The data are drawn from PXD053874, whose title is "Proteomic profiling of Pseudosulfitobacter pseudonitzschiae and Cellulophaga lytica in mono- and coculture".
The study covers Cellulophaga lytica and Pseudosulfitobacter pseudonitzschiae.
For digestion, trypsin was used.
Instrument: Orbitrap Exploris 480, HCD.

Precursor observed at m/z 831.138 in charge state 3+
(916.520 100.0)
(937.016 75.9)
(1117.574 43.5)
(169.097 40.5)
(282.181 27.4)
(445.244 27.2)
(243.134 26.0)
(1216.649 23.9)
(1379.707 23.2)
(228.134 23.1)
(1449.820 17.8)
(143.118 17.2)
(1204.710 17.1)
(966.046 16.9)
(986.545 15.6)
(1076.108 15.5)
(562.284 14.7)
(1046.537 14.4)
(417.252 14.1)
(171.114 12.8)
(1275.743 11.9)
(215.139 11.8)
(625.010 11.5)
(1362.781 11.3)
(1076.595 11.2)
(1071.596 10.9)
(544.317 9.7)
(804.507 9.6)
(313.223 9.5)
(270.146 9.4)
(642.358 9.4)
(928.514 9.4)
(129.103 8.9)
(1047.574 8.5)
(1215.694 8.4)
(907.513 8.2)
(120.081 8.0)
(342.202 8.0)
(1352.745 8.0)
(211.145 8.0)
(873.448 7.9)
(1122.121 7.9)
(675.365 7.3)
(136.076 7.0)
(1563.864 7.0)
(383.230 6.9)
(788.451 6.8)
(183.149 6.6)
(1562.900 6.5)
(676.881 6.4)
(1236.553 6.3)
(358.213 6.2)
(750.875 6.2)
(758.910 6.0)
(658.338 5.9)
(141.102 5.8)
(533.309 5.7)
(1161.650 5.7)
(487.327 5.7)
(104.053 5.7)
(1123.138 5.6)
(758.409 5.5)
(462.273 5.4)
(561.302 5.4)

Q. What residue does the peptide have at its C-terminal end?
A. Residue: lysine (K).

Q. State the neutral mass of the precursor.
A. 2490.392 Da = 3 × (m/z − 1.00728).

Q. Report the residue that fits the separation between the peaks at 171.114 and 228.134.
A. Delta = 57.020; match: glycine (G) (residue mass 57.021).

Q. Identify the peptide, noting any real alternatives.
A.
- GIGLGYVPTALSSAGTEIFIQIRK, high

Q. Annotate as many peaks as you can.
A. 120.081 Imm-F; 129.103 y1-H2O+; 136.076 Imm-Y; 143.118 a2+; 171.114 b2+; 228.134 b3+; 270.146 internal PTA; 383.230 internal PTAL; 533.309 a6+; 561.302 b6+; 642.358 b7-H2O+; 804.507 y6+; 907.513 y17-H2O++; 916.520 y17++; 966.046 y18++; 1047.574 y19++; 1076.108 y20++; 1204.710 y10+; 1216.649 b13+; 1275.743 y11+; 1362.781 y12+; 1449.820 y13+; 1562.900 y14+
Probably mixed in: IEVFNTMNETGLVPLFYHSDVDLAKNILK (4+, m/z 830.94): 243.134 b2+; 342.202 b3+; 487.327 y4+; 1215.694 y11+; 1236.553 b11+